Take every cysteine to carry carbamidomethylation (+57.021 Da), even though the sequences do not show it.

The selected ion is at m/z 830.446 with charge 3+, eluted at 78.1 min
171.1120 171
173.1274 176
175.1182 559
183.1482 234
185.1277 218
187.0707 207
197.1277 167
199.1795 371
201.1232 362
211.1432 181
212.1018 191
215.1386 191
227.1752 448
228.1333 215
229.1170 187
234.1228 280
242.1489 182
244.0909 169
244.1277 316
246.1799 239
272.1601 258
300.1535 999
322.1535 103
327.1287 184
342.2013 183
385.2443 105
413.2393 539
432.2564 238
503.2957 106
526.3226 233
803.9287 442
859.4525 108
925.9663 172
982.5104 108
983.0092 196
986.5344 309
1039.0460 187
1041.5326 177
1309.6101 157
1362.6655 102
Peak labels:
mz,ion
246.1799,y2
432.2564,y3
503.2957,y4
803.9287,y14++
925.9663,y16++
982.5104,y17++
1039.0460,y18++
187.0707,b2
300.1535,b3
413.2393,b4
526.3226,b5
859.4525,y15-H2O++
272.1601,a3
385.2443,a4
342.2013,DIL internal
983.0092,y17++ 13C
Possible sequences:
- ADILLLDEPTN(+0.98)HLDVINVAWVK: 40%
- ADILLLDEPTNHLDVIN(+0.98)VAWVK: 40%
- something else: 20%
The site of the modification is ambiguous.
Neutral mass: 2488.316 Da

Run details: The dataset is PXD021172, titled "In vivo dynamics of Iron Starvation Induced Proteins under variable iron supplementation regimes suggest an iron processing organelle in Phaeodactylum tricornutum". The sample is from Phaeodactylum tricornutum. Sample details: material: cells. For digestion, trypsin was used. The data come from Q Exactive Plus.